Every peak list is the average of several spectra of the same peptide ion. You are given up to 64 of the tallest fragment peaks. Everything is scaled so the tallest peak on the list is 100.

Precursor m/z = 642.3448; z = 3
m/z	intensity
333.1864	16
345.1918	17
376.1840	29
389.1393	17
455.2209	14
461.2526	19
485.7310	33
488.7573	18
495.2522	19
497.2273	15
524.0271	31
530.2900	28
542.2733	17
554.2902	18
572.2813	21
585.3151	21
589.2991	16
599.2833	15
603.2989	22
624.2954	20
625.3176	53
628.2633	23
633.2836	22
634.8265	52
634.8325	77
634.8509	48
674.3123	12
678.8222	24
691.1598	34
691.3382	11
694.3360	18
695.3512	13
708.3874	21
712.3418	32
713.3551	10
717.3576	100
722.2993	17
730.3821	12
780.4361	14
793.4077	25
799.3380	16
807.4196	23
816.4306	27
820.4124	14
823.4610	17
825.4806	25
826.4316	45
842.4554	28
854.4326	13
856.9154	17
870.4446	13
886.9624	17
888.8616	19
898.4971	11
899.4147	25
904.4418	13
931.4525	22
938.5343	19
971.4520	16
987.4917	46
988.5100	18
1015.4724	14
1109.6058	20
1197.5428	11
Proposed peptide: APTNAAVSIIGNVQQQGTR (0.99)
Theoretical neutral mass: 1924.0126 Da
Explained intensity: 36%
Order not shown by the fragments: A1-A5, A6-V7, G11-N12, G17-R19
What each peak is: 333.1864: y_3; 455.2209: b_5; 461.2526: y_4; 485.7310: y_9-NH3++; 542.2733: y_10-NH3++; 554.2902: int(PTNAAV); 572.2813: y_5-NH3; 589.2991: y_5; 625.3176: b_7; 694.3360: b_8-H2O; 695.3512: b_8-NH3; 712.3418: b_8; 713.3551: b_8 M+1; 717.3576: y_6; 807.4196: b_9-H2O; 816.4306: y_7; 870.4446: y_17-NH3++; 938.5343: b_10; 987.4917: y_9; 988.5100: y_9 M+1; 1109.6058: b_12

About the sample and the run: Sample source (organism): Zea mays. The fragments were produced by CID.